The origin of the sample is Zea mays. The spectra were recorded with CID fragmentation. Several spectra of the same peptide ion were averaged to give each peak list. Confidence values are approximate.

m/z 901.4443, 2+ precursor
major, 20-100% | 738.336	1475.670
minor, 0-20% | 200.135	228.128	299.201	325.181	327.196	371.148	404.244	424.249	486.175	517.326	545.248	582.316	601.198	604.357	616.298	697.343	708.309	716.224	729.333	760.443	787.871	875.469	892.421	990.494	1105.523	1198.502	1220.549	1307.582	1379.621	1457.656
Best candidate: GGIVPASDDDDGVSLGTVK (0.99)
PTMs: none | Formula: C75H124N20O31 | Theoretical neutral mass: 1800.8741 Da | Explained intensity: 95% | Bond coverage: 12 of 18 | Residues the ladder does not order: G1-I3, G12-V13, G16-K19
Peaks accounted for:
404.24 y4
517.33 y5
604.36 y6
760.44 y8
875.47 y9
990.49 y10
1105.52 y11
1220.55 y12
1307.58 y13
1475.67 y15
738.34 y15 2+
787.87 y16 2+
228.13 b3
327.20 b4
424.25 b5
582.32 b7
697.34 b8
1198.50 b13
1457.66 y15-H2O
729.33 y15-H2O 2+
200.14 a3
299.20 a4
892.42 parent-H2O 2+
371.15 internal PASD
486.18 internal PASDD
601.20 internal PASDDD